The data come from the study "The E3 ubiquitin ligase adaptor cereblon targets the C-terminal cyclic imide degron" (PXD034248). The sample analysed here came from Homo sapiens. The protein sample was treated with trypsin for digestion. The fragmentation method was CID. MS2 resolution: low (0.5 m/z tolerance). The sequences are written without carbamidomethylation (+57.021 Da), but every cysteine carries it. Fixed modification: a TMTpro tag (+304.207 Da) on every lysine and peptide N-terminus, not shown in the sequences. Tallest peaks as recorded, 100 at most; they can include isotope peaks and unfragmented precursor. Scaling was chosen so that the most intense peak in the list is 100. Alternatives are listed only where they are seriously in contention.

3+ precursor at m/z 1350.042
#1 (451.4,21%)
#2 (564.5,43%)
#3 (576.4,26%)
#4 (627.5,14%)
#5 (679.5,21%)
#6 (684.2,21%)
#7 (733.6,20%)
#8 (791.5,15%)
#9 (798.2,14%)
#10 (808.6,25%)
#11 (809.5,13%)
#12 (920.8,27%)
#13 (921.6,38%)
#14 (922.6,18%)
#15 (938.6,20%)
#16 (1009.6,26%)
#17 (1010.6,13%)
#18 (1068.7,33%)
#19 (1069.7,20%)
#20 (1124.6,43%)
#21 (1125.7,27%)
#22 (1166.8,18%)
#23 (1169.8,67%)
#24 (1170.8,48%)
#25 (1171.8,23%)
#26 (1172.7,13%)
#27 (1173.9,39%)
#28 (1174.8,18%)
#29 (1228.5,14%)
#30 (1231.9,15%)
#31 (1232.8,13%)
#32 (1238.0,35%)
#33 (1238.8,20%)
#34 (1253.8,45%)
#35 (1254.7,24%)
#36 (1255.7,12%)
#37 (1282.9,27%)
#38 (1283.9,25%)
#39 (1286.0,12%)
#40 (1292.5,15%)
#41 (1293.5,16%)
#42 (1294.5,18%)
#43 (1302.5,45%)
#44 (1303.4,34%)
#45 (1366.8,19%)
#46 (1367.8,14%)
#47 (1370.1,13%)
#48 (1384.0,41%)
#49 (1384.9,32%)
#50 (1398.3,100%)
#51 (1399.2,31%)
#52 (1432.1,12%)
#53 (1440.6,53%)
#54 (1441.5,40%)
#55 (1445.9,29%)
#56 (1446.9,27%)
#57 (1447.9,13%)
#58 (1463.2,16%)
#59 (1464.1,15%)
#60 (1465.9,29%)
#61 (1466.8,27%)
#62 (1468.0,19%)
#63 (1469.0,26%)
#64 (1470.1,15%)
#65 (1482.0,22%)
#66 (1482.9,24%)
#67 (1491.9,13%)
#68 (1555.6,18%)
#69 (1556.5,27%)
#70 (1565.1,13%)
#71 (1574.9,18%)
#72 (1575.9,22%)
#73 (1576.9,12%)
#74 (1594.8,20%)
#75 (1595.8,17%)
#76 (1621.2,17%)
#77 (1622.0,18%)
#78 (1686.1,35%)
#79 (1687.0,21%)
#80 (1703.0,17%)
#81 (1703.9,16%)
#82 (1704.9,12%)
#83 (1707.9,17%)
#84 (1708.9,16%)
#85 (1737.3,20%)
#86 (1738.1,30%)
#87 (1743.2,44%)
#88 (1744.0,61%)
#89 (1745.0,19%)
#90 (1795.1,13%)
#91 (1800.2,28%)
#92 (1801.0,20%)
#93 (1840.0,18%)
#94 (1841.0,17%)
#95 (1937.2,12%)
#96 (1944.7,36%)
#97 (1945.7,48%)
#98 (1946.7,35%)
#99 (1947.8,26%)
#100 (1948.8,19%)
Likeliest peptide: GVDNTFADELVELSTALEHQEYITFLEDLK
P(correct): 99%
Modified residues: only the fixed ones; Chemical formula: C170[13C]14H285N37[15N]4O60; Monoisotopic mass: 4047.0862 Da; Cleavages seen: 22 of 29; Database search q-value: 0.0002; Source protein: Complement component 1 Q subcomponent-binding protein, mitochondrial (C1QBP, Q07021); Location: 247-276; Measured neutral mass: 4047.104 Da
Fragment assignments:
1398.3,y21++
1169.8,y7
1440.6,b23++
1170.8,y7 M+1
1253.8,b9
1302.5,b21++
1743.2,b28++
1124.6,b8
564.5,y2
1384.0,b22++
1173.9,b19++
921.6,y5
1238.0,b20++
1068.7,y6
1465.9,b11
1445.9,y9
920.8,y12++
1282.9,y8
1446.9,y9 M+1
1466.8,b11 M+1
1125.7,b8 M+1
1009.6,b7
576.4,b3
808.6,y4
1283.9,y8 M+1
1254.7,b9 M+1
1482.0,b24-H2O++
1575.9,y10 M+1
679.5,y3
451.4,y1
1594.8,b12
938.6,b6
1737.3,y27++
1069.7,y6 M+1
1366.8,b10
1840.0,y12
1574.9,y10
922.6,y5 M+1
1707.9,b13
1703.0,y11
1595.8,b12 M+1
1841.0,y12 M+1
1708.9,b13 M+1
1703.9,y11 M+1
791.5,b5
1292.5,y19++
1367.8,b10 M+1
1010.6,b7 M+1
809.5,y4 M+1